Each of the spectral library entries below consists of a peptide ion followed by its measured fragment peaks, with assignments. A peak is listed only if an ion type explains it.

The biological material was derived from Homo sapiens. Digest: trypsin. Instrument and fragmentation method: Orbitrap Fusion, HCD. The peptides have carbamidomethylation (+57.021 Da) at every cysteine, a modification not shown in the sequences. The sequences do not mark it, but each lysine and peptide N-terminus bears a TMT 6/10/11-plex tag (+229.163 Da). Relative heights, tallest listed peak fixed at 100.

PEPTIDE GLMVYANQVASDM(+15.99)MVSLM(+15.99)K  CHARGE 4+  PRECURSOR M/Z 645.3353
101.071 6 Imm-Q
104.053 8 Imm-M
136.076 54 Imm-Y
173.129 10 SL-CO internal
186.087 5 AN internal
201.123 6 SL internal
230.170 21 cleaved tag
235.107 5 YA internal
243.109 15 NQ internal
263.069 5 DM(+15.99) internal
350.102 12 SDM(+15.99) internal
376.276 52 y1+
400.275 8 b2+
421.138 10 ASDM(+15.99) internal
459.312 28 y2-CH4SO+
523.311 48 y2+
531.316 34 b3+
572.398 13 y3-CH4SO+
630.385 100 b4+
636.397 18 y3+
659.430 51 y4-CH4SO+
723.428 77 y4+
758.500 11 y5-CH4SO+
793.449 58 b5+
822.495 17 y5+
864.485 42 b6+
953.537 6 y6+
978.530 18 b7+
1106.590 14 b8+
1205.657 6 b9+
Match probability: 0.85
Competing matches: GLMVYANQVASDMM(+15.99)VSLM(+15.99)K | 0.10

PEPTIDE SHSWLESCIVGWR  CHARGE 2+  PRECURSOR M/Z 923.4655
110.071 19 Imm-H
175.119 41 y1+
230.170 100 cleaved tag
289.207 13 a1+
317.202 38 b1+
418.219 12 y3+
426.265 11 a2+
454.261 26 b2+
541.292 27 b3+
699.377 12 a4+
727.375 19 b4+
877.435 38 y7+
914.459 24 precursor-H2O++
914.961 37 precursor-NH3++
969.497 18 b6+
1006.477 26 y8+
1119.558 34 y9+
1198.545 21 b8-H2O+
1305.640 42 y10+
1329.650 12 b9+
1392.672 55 y11+
1428.710 14 b10+
1529.740 30 y12+
Match probability: 0.99

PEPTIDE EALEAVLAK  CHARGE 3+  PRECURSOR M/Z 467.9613
102.055 4 Imm-E
157.133 3 AL-CO internal
185.128 2 AL internal
185.165 3 VL-CO internal
213.160 1 VL internal
230.170 8 cleaved tag
280.702 3 y3++
359.213 4 b1+
376.275 43 y1+
402.254 1 a2+
430.249 13 b2+
447.313 94 y2+
515.339 3 a3+
543.334 22 b3+
560.397 58 y3+
644.382 4 a4+
659.466 5 y4+
672.377 75 b4+
715.418 6 a5+
725.402 1 b5-H2O+
730.503 2 y5+
743.414 100 b5+
814.487 4 a6+
842.483 34 b6+
Match probability: 0.99

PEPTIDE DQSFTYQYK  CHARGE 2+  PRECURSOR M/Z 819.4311
136.075 11 Imm-Y
230.170 100 cleaved tag
345.197 48 b1+
358.264 23 y1-H2O+
376.276 57 y1+
473.256 18 b2+
532.291 8 a3+
539.338 31 y2+
560.288 20 b3+
667.400 30 y3+
679.361 12 a4+
707.358 21 b4+
808.404 23 b5+
810.430 35 precursor-H2O++
830.461 24 y4+
931.507 22 y5+
953.455 8 b6-H2O+
971.467 18 b6+
1071.536 8 a7+
1078.577 12 y6+
1099.525 38 b7+
1165.608 18 y7+
1262.585 16 b8+
1276.637 9 y8-NH3+
1293.668 12 y8+
Match probability: 0.99